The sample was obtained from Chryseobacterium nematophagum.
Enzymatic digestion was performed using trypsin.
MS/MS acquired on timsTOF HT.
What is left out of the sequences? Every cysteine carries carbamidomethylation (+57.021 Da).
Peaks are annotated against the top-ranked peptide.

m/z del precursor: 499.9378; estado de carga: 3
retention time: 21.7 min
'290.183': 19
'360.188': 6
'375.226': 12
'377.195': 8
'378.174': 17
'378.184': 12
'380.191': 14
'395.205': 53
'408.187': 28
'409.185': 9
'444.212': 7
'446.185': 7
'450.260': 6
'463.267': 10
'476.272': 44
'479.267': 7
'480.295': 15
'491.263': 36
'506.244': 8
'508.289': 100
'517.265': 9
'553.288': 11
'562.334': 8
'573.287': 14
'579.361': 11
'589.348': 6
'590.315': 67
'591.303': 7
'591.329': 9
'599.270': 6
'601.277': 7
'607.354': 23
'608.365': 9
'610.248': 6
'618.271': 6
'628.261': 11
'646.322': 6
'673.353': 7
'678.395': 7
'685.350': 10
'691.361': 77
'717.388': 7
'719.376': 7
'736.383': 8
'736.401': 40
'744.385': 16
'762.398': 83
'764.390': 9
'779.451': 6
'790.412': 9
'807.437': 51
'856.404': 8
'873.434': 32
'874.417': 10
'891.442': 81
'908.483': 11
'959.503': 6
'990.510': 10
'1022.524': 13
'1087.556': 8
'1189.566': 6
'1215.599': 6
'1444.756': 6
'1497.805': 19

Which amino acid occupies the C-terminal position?
The residue is lysine (K).

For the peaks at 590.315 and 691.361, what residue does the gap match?
Subtraction gives 101.046, which matches the residue mass of threonine (T) (101.048).

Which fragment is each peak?
375.226 y(3), 476.272 y(4), 590.315 y(5), 691.361 y(6), 762.398 y(7), 891.442 y(8), 990.510 y(9), 685.350 y(12)++, 395.205 b(3), 508.289 b(4), 607.354 b(5), 736.401 b(6), 807.437 b(7), 908.483 b(8), 1022.524 b(9), 573.287 y(5)-NH3, 673.353 y(6)-H2O, 744.385 y(7)-H2O, 873.434 y(8)-H2O, 874.417 y(8)-NH3, 377.195 b(3)-H2O, 378.174 b(3)-NH3, 491.263 b(4)-NH3, 589.348 b(5)-H2O, 719.376 b(6)-NH3, 360.188 b(6)-NH3++, 790.412 b(7)-NH3, 553.288 b(10)-H2O++, 480.295 a(4), 579.361 a(5), 380.191 int. EHL, 444.212 int. NTEV, 446.185 int. TNTE

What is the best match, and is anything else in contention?
KEHLVEATNTEVK
Est. probability: 99%

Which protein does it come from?
T9SS C-terminal target domain-containing protein (D1631_04930, A0A3M7TCW8), residues 728 to 740; it is shared, with other genes numbering 1.